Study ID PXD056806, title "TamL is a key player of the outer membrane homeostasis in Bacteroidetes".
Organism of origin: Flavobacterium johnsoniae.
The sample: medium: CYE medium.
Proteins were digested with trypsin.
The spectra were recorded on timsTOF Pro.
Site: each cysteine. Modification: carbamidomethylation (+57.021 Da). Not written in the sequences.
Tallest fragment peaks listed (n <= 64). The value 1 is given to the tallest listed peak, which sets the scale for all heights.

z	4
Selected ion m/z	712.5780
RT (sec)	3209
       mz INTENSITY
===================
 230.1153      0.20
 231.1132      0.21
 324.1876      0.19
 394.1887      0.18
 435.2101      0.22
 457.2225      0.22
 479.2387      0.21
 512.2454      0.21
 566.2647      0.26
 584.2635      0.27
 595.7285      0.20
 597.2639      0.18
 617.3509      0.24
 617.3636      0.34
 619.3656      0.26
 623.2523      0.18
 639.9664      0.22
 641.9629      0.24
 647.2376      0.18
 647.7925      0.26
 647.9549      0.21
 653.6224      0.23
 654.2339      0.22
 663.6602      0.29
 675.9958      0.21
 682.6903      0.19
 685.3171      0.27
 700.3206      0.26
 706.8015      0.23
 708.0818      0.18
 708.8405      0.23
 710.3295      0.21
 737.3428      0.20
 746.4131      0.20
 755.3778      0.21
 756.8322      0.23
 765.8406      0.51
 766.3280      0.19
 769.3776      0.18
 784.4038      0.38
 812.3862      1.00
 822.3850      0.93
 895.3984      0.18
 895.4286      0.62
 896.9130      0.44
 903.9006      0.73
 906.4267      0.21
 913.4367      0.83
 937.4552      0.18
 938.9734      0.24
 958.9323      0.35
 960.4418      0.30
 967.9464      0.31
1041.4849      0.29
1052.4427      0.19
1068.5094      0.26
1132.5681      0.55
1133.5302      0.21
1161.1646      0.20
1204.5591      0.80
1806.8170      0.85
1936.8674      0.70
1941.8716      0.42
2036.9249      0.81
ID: RPENSEVTQYITHCPECETELVR
Match probability: 90%
Chemical formula: C118H187N35O43S2 | Monoisotopic mass: 2846.2963 Da | Explained intensity: 51% | Bonds covered: 8 of 22 | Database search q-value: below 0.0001 | Source protein: DNA ligase (ligA, A5FE87) | Order not shown by the fragments: R1-V7, T12-E16, T19-R23
What each peak is: 617.3636 -> y5, 746.4131 -> y6, 906.4267 -> y7, 765.8406 -> y12(2+), 822.3850 -> y13(2+), 1806.8170 -> y14, 903.9006 -> y14(2+), 967.9464 -> y15(2+), 812.3862 -> b7, 913.4367 -> b8, 457.2225 -> b8(2+), 1041.4849 -> b9, 1204.5591 -> b10, 1941.8716 -> b16, 647.9549 -> b16(3+), 706.8015 -> y11-NH3(2+), 756.8322 -> y12-H2O(2+), 895.3984 -> y14-NH3(2+), 958.9323 -> y15-H2O(2+), 479.2387 -> b4-H2O, 566.2647 -> b5-H2O, 895.4286 -> b8-H2O, 512.2454 -> b9-H2O(2+), 769.3776 -> b13-H2O(2+), 708.0818 -> parent-H2O(4+), 230.1153 -> int. TQ